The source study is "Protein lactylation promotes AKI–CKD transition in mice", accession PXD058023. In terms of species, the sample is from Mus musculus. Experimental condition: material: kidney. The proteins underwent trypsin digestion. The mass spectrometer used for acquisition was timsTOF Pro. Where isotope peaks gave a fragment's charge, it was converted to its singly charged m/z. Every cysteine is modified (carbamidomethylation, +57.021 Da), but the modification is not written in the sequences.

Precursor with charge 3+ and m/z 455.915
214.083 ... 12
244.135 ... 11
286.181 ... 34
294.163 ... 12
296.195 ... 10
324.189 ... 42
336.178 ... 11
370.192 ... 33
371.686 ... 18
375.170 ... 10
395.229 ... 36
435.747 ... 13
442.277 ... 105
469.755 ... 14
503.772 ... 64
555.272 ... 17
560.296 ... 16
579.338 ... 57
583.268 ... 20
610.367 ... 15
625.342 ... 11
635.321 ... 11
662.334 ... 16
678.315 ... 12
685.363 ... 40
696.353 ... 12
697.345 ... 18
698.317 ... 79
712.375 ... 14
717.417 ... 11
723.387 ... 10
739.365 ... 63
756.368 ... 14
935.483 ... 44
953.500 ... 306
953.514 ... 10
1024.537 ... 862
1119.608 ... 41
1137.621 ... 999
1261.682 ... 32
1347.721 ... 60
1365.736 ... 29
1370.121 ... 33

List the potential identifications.
EVLAK[hydroxyisobutyryl]CHPLGR
Assignment confidence: probable, 90%
Lower-ranked matches: nothing close

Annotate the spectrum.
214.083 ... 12 unassigned
244.135 ... 11 unassigned
286.181 ... 34 unassigned
294.163 ... 12 unassigned
296.195 ... 10 unassigned
324.189 ... 42 b3-H2O+
336.178 ... 11 unassigned
370.192 ... 33 unassigned
371.686 ... 18 unassigned
375.170 ... 10 internal K[hydroxyisobutyryl]C
395.229 ... 36 b4-H2O+
435.747 ... 13 unassigned
442.277 ... 105 y4+
469.755 ... 14 unassigned
503.772 ... 64 unassigned
555.272 ... 17 unassigned
560.296 ... 16 unassigned
579.338 ... 57 y5+
583.268 ... 20 internal AK[hydroxyisobutyryl]CH
610.367 ... 15 unassigned
625.342 ... 11 unassigned
635.321 ... 11 unassigned
662.334 ... 16 unassigned
678.315 ... 12 unassigned
685.363 ... 40 unassigned
696.353 ... 12 unassigned
697.345 ... 18 unassigned
698.317 ... 79 unassigned
712.375 ... 14 unassigned
717.417 ... 11 unassigned
723.387 ... 10 unassigned
739.365 ... 63 y6+
756.368 ... 14 unassigned
935.483 ... 44 unassigned
953.500 ... 306 y7+
953.514 ... 10 unassigned
1024.537 ... 862 y8+
1119.608 ... 41 unassigned
1137.621 ... 999 y9+
1261.682 ... 32 unassigned
1347.721 ... 60 unassigned
1365.736 ... 29 prec+
1370.121 ... 33 unassigned

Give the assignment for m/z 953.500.
The ion observed at m/z 953.500 is y7+. It represents the last 7 residues (KCHPLGR), charge 1+.

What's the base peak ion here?
Peak at m/z 1137.621, assigned y9+: the last 9 residues (LAKCHPLGR), charge 1+.

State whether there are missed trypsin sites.
None present.